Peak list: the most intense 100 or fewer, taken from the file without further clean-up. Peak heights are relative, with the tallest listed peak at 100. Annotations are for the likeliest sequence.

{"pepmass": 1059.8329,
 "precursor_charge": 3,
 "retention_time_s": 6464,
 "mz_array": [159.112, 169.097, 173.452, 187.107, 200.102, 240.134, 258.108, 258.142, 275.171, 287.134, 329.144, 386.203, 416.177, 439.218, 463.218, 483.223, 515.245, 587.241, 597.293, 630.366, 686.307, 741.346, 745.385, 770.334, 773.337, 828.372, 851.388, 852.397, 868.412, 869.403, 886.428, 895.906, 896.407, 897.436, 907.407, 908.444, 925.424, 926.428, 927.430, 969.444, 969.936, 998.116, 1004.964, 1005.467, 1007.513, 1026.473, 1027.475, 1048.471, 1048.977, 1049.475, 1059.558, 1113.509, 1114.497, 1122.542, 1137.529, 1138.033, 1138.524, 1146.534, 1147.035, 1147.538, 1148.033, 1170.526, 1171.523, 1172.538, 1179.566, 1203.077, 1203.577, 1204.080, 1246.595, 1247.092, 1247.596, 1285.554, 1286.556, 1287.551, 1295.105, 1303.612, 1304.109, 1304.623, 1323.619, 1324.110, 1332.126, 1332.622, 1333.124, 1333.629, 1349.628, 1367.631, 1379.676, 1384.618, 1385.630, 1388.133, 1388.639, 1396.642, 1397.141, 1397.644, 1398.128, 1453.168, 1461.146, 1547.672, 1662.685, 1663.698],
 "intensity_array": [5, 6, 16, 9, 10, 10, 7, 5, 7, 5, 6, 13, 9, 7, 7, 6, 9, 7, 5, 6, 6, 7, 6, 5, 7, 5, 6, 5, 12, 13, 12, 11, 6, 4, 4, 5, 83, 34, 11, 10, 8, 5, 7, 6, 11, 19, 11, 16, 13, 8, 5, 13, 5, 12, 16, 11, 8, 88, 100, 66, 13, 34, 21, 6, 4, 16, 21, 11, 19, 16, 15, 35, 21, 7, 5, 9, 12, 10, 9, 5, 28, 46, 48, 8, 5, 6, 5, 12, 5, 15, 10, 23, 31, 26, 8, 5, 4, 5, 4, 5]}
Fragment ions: a2 at 159.11; b2-H2O at 169.10; b2 at 187.11; int. AQ at 200.10; b3-H2O at 240.13; int. QE at 258.11; b3 at 258.14; int. SAQ at 287.13; int. AQE at 329.14; b4 at 386.20; int. SAQE at 416.18; y3 at 439.22; y9++ at 463.22; b5 at 515.25; y5 at 597.29; b7 at 686.31; y7 at 741.35; b8 at 773.34; y8 at 828.37; b9-H2O at 868.41; b9-NH3 at 869.40; b9 at 886.43; y17++ at 895.91; y17++ isotope at 896.41; b17++ at 897.44; y9-H2O at 907.41; y9 at 925.42; y9 isotope at 926.43; y9 2nd isotope at 927.43; y18++ at 969.44; y19++ at 1004.96; y19++ isotope at 1005.47; y10 at 1026.47; y10 isotope at 1027.48; y20++ at 1048.47; y20++ isotope at 1048.98; y20++ 2nd isotope at 1049.48; y11 at 1113.51; y22-H2O++ at 1137.53; y22-H2O++ isotope at 1138.03; y22++ at 1146.53; y22++ isotope at 1147.04; y22++ 2nd isotope at 1147.54; y22++ 3rd isotope at 1148.03; y12 at 1170.53; y12 isotope at 1171.52; y23++ at 1203.08; y23++ isotope at 1203.58; y23++ 2nd isotope at 1204.08; y24++ at 1246.60; y24++ isotope at 1247.09; y24++ 2nd isotope at 1247.60; y13 at 1285.55; y13 isotope at 1286.56; y13 2nd isotope at 1287.55; y25-NH3++ at 1295.11; y25++ at 1303.61; y25++ isotope at 1304.11; y26-NH3++ at 1323.62; y26-NH3++ isotope at 1324.11; y26++ at 1332.13; y26++ isotope at 1332.62; y26++ 2nd isotope at 1333.12; y26++ 3rd isotope at 1333.63; y14 at 1384.62; y14 isotope at 1385.63; y27-NH3++ at 1388.13; y27-NH3++ isotope at 1388.64; y27++ at 1396.64; y27++ isotope at 1397.14; y27++ 2nd isotope at 1397.64; y15 at 1547.67
Suggested sequence: VSAQEGNSLPVSAFKDYVDGSTPSGSSAYEK (confidence 0.99)
Modifications: none
Chemical formula: C137H209N35O52
Backbone bonds with an ion: 23 of 30
Species: [Clostridium] asparagiforme
Precursor neutral mass: 3176.477 Da
Residues whose order the peaks leave open: V1-S2, P10-V11, K15-D16, G25-S26, S27-A28, Y29-K31

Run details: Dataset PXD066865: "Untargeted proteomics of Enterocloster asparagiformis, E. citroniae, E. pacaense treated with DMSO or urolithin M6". Sample conditions: material: cell lysate; treatment: vehicle (DMSO); time: 4 h. Enzymatic digestion was performed using trypsin. The instrument used was Orbitrap Fusion.